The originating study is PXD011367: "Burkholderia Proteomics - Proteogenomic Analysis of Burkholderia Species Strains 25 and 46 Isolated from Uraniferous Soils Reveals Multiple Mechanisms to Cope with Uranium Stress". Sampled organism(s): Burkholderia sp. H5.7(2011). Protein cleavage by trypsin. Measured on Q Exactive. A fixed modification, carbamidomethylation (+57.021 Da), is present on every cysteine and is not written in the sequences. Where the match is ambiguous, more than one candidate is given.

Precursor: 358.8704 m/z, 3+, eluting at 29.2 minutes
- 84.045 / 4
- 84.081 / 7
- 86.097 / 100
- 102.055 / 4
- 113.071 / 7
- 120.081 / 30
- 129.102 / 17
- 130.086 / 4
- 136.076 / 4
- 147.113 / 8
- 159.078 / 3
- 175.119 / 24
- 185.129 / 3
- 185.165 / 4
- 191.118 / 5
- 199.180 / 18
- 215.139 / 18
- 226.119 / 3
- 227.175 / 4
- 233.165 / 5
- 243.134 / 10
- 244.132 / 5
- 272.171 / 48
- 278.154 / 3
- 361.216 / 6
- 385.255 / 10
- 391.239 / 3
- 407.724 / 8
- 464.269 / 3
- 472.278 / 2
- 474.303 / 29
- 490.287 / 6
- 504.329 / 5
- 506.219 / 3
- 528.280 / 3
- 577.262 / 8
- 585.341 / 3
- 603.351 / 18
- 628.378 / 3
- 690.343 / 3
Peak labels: 175.119 y1+ +R, 385.255 y3+ +PL, 628.378 y5+ +DK, 407.724 y7++ +GE, 464.269 y8++ +L, 690.343 b6+, 233.165 a2+, 84.045 imm(E-H2O), 84.081 imm(K-NH3), 86.097 imm(L/I), 102.055 imm(E), 120.081 imm(F)
Matches: {"FLGEDKPLR": 0.98}
Chemical formula: C49H79N13O14; Calculated monoisotopic mass: 1073.5869 Da; Error: +2.3 ppm; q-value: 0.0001; Measured neutral mass: 1073.589 Da; Order not shown by the fragments: G3-E4, D5-K6, P7-L8